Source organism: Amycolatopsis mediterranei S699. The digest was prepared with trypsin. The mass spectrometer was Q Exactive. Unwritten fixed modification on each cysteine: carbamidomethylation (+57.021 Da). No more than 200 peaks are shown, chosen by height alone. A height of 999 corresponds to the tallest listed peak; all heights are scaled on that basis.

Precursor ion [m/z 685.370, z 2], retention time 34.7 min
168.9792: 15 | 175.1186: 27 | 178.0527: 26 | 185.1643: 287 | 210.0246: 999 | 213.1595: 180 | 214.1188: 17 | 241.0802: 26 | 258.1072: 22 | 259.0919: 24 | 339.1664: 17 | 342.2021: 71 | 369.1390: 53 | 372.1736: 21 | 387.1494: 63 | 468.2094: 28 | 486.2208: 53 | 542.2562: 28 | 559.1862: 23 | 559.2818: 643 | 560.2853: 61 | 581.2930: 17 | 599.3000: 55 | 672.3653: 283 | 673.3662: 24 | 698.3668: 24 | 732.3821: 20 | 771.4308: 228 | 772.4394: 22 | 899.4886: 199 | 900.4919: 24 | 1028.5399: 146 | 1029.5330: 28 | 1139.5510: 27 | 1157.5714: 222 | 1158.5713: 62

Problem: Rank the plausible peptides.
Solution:
1. VIEEQVIPASER (prob. 99%)

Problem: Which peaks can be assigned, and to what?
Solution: 559.2818 y5; 185.1643 a2; 672.3653 y6; 771.4308 y7; 1157.5714 y10; 899.4886 y8; 213.1595 b2; 1028.5399 y9; 342.2021 b3; 387.1494 internal EEQ; 1158.5713 y10 isotope; 560.2853 y5 isotope; 599.3000 b5; 369.1390 internal EEQ-H2O; 486.2208 internal EEQV; 542.2562 y5-NH3; 175.1186 y1; 1139.5510 y10-H2O; 241.0802 internal EE-H2O; 259.0919 internal EE; 673.3662 y6 isotope; 698.3668 b6; 900.4919 y8 isotope; 772.4394 y7 isotope; 258.1072 internal EQ; 372.1736 internal IEE; 581.2930 b5-H2O

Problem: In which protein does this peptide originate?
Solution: Aldo/keto reductase (RAM_11130, A0A9R0NU85), residues 186 to 197.

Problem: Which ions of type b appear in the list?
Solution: b2, b3, b5 and b6.

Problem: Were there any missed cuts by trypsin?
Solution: None were missed.